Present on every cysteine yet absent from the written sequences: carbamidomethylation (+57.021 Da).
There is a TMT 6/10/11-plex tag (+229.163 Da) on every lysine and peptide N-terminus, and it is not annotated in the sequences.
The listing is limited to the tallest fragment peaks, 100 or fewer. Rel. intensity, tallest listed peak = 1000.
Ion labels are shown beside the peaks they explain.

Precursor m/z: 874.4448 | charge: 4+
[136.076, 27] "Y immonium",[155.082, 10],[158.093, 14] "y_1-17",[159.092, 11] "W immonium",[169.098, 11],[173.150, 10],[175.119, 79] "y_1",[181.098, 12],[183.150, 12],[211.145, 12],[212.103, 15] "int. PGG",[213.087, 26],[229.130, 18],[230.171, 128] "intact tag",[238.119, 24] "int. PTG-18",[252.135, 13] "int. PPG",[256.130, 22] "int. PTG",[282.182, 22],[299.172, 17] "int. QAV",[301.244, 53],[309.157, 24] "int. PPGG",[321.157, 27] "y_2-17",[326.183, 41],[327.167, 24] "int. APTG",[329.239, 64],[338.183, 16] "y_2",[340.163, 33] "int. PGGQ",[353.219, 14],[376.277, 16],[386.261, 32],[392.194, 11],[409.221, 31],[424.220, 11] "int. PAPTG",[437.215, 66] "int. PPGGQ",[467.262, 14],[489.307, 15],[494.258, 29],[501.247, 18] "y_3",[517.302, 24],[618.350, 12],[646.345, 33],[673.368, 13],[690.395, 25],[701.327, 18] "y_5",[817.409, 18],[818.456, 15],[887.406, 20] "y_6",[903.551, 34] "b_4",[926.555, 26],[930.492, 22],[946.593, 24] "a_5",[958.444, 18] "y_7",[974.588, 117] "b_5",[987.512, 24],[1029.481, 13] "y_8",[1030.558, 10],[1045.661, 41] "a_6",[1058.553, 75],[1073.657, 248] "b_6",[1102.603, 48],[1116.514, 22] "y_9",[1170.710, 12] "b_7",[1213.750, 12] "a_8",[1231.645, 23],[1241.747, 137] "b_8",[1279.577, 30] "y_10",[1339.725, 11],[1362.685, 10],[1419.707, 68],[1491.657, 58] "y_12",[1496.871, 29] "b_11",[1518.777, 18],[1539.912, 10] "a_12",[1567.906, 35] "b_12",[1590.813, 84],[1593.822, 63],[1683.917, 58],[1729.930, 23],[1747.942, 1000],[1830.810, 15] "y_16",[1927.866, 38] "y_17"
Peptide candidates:
1) KMGQAVPAPTGAPPGGQPDYSAAWAEYYR [very strong]
Theoretical neutral mass: 3493.7495 Da; Order taken from the database: K1-Q4, P9-G11, P14-Q17, P18-D19, A25-E26

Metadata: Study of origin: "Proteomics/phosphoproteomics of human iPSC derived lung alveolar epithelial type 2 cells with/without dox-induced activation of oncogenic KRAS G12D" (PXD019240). In terms of species, the sample is from Homo sapiens. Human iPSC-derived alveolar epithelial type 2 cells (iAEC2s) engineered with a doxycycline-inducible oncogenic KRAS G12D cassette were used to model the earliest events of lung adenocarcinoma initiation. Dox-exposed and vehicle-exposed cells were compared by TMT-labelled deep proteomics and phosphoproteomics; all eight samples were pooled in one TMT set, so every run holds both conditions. Experimental condition: strain: iPSC line with NKX2-1 GFP and SFTPC tdTomato reporters; material: iPSC-derived alveolar epithelial type 2 cells; genotype: doxycycline-inducible KRAS G12D in AAVS1; extract: whole proteome; tmt mix: doxycycline vs vehicle. Proteins were proteolysed with trypsin. Acquisition instrument: Q Exactive HF-X. Where isotope peaks gave a fragment's charge, it was converted to its singly charged m/z.